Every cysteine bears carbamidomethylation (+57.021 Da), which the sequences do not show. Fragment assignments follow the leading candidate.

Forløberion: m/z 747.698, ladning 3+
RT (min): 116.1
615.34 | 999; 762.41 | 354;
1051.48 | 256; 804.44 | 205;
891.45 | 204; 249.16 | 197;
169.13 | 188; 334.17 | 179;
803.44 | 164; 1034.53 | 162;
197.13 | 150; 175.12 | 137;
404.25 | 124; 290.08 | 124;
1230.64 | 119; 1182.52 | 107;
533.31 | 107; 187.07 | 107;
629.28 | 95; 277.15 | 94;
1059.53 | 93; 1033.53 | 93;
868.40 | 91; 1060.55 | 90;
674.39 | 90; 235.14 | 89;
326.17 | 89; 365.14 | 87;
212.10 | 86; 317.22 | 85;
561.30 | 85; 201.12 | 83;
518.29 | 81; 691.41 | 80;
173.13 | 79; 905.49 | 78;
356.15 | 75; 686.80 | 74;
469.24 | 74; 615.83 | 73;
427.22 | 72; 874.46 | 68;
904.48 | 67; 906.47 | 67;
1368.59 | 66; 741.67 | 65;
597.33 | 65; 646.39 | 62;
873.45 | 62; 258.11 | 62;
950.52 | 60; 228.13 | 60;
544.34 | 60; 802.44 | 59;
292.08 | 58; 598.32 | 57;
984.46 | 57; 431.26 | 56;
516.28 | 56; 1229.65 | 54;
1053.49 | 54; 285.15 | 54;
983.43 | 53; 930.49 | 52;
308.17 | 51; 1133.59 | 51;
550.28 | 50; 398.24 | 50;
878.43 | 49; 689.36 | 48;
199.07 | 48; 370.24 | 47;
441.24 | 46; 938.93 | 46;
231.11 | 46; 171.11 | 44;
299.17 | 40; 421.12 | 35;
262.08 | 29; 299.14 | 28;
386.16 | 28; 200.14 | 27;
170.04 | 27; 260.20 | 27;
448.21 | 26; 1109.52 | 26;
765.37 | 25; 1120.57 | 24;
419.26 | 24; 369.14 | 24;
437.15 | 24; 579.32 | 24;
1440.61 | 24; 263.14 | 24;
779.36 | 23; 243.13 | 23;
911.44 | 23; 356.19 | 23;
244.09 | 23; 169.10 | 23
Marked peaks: y2 +IK 260.20, y3 +G 317.22, y4 +S 404.25, y5 +N 518.29, y6 +P 615.34, y6++ 308.17, y7 +F 762.41, y8 +E 891.45, y9 +C 1051.48, y10 +M 1182.52, y12 +GE 1368.59, b2 +IY 277.15, b3 +G 334.17, b6 +LGG 561.30, b7 +I 674.39, b8 +Q 802.44, b10 +AG 930.49, b11 +E 1059.53, y6-H2O 597.33, y6-NH3 598.32, y6-H2O++ 299.17, y8-H2O 873.45, a2 249.16, a6 533.31, a7 646.39, int GL 171.11, int GE 187.07, int PN 212.10, int GLG 228.13, int AGE 258.11, int CE-CO 262.08, int GLGG 285.15, int CE 290.08, int MC 292.08, int PNS 299.14, int PNSG 356.15, int GGIQ 356.19, int QAGE 386.16, int CEF 437.15, int PNSGI 469.24, y8-H2O isotope 874.46
Possible sequences:
* IYGLGGIQAGEMCEFPNSGIK | high
Chemical formula: C98H153N25O31S2
Intensity explained: 54%
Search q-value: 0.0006

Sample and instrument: Digestion of the proteins employed trypsin. The instrument was Q Exactive, and the fragmentation method was HCD.